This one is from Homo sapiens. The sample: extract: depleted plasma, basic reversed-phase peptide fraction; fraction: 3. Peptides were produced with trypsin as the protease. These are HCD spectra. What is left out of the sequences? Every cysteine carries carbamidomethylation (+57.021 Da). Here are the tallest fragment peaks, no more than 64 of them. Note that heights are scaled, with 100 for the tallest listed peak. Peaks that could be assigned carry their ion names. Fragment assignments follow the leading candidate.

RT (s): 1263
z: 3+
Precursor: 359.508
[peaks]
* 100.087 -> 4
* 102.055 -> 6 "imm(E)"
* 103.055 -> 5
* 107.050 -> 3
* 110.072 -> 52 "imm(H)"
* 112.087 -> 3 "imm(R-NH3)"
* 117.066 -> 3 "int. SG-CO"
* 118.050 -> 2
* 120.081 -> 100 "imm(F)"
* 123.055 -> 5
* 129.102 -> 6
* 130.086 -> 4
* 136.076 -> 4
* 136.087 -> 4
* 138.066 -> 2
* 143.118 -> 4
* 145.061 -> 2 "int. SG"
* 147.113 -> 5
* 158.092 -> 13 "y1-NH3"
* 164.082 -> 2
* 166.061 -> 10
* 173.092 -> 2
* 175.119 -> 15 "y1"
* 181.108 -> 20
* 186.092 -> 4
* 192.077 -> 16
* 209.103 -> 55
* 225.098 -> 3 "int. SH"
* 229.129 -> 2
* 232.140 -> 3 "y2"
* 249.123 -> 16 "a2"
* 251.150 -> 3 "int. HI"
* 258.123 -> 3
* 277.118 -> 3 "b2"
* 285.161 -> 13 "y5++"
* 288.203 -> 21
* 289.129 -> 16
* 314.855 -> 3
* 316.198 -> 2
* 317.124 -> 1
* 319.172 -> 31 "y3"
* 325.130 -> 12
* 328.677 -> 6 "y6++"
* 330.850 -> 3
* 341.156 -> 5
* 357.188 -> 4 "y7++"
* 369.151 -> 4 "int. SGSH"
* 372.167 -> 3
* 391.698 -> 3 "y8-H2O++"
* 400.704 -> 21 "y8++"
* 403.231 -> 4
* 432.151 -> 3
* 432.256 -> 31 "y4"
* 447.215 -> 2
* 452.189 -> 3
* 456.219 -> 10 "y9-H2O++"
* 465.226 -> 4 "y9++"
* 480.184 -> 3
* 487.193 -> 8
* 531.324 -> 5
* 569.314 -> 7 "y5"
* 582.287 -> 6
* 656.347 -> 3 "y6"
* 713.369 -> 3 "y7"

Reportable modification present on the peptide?
None.

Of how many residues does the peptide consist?
It contains 10 residues.

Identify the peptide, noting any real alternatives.
  FESGSHISGR (very strong, 99%)

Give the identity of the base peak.
m/z 120.081 represents imm(F), namely the immonium ion of phenylalanine.

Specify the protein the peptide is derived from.
Discoidin, CUB and LCCL domain-containing protein 1 (DCBLD1, Q8N8Z6), residues 132 to 141.